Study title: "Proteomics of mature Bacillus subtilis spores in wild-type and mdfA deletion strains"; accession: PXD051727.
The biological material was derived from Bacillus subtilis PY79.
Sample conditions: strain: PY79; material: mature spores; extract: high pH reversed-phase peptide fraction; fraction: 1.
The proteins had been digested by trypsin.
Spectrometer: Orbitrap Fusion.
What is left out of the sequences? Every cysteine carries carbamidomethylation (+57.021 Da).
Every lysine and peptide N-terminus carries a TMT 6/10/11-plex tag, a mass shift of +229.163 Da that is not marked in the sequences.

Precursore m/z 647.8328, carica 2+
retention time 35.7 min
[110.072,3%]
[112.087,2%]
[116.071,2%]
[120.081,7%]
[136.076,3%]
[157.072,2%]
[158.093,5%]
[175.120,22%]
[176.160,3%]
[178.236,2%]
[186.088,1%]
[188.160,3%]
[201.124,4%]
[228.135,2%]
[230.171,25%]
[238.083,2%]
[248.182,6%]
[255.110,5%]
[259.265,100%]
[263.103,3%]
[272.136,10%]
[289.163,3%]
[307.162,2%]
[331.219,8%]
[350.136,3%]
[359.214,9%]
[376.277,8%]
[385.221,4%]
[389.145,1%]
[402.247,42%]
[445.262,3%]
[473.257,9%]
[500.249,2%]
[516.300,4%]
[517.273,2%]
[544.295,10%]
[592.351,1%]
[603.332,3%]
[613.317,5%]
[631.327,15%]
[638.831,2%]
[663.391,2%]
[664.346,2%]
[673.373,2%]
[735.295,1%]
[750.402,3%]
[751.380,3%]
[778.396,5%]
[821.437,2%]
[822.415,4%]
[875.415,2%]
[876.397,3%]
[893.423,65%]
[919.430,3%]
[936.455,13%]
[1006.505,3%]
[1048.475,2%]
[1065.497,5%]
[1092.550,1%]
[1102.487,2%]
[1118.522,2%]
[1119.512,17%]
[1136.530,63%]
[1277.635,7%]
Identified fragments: 175.120 is y1, 289.163 is y2, 402.247 is y3, 517.273 is y4, 664.346 is y5, 751.380 is y6, 822.415 is y7, 936.455 is y8, 359.214 is b1, 473.257 is b2, 544.295 is b3, 631.327 is b4, 778.396 is b5, 893.423 is b6, 1006.505 is b7, 158.093 is y1-NH3, 272.136 is y2-NH3, 385.221 is y3-NH3, 500.249 is y4-NH3, 919.430 is y8-NH3, 613.317 is b4-H2O, 875.415 is b6-H2O, 876.397 is b6-NH3, 331.219 is a1, 445.262 is a2, 516.300 is a3, 603.332 is a4, 750.402 is a5, 638.831 is p-H2O++, 186.088 is internal-NA, 228.135 is internal-IN, 263.103 is internal-FD, 350.136 is internal-SFD, 112.087 is imm(R-NH3), 120.081 is imm(F), 230.171 is cleaved tag
Ranked matches:
1) ENASFDINR | 0.99
Molecular formula: C52[13C]4H88N15[15N]O19
Calculated monoisotopic mass: 1293.6516 Da
Error: -0.4 ppm
Protein match: Adenylosuccinate lyase (purB, P12047)
Position in protein: 50-58
Taxon: Bacillus subtilis
Neutral mass: 1293.651 Da
Order not shown by the fragments: none